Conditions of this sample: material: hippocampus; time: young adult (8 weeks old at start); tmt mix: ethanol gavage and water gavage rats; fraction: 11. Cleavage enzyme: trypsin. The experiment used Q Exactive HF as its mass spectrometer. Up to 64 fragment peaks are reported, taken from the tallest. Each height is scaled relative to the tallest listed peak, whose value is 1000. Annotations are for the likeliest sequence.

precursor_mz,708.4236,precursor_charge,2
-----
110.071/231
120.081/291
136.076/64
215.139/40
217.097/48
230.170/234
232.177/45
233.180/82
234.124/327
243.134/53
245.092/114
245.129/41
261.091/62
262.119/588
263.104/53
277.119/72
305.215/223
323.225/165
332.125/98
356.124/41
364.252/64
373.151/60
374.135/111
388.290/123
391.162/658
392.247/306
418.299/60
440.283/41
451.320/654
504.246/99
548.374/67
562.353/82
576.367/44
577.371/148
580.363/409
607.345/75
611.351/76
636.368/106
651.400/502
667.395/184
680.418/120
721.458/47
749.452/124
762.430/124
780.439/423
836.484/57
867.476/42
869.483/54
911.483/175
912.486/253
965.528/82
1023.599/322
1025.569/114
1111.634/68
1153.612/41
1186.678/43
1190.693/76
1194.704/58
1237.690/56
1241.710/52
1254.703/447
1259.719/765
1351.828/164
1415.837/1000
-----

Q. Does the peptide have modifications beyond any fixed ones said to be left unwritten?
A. Yes. What should be reported: a TMTpro tag on the N-terminus and a TMTpro tag on K7.

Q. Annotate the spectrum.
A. 451.320 y1 +K(tmtpro); 580.363 y2 +E; 667.395 y3 +S; 392.247 b1 +(tmtpro)-S; 636.368 b3 +PF; 749.452 b4 +L; 836.484 b5 +S; 965.528 b6 +E; 562.353 y2-H2O; 364.252 a1; 721.458 a4; 1415.837 p; 120.081 imm(F); 305.215 whole tag

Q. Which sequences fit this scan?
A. (tmtpro)-SPFLSEK(tmtpro)
How sure: 0.90

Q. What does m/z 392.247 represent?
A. You are looking at b1 at m/z 392.247, which corresponds to the first residue (S), charge 1+.